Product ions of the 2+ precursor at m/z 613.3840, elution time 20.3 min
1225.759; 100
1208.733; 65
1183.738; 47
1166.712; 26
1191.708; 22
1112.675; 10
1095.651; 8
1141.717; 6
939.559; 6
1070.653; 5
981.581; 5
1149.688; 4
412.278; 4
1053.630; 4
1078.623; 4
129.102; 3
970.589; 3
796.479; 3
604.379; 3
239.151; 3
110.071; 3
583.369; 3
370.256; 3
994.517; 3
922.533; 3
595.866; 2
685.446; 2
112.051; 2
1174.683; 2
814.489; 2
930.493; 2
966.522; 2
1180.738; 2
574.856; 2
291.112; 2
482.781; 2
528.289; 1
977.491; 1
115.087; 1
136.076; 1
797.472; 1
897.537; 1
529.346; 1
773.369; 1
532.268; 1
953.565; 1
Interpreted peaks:
- 529.346: y4
- 685.446: y5
- 814.489: y6
- 970.589: y7
- 412.278: b3
- 981.581: b7
- 796.479: y6-H2O
- 953.565: y7-NH3
- 239.151: b2-NH3
- 482.781: b7-NH3++
- 604.379: precursor-H2O++
- 1225.759: precursor
Peptide: VRRERQRIL (prob. 0.90)
Modifications: none; Theoretical neutral mass: 1224.7527 Da; Intensity explained: 34%; Cleavages seen: 5 of 8; From protein: Phospholipid-transporting ATPase ABCA1 (ABCA1, O95477); Residues: 1895-1903; Protein's organism: Homo sapiens; Residues the ladder does not order: V1-R2, Q6-R7

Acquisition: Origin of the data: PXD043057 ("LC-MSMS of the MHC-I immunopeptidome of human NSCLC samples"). The sample originates from Homo sapiens. Experimental condition: material: lung tumor tissue; clinical group: non-small cell lung carcinoma; extract: MHC class I immunoprecipitation (W6/32), eluted peptides. No protease was used to prepare these peptides. Instrument used: orbitrap.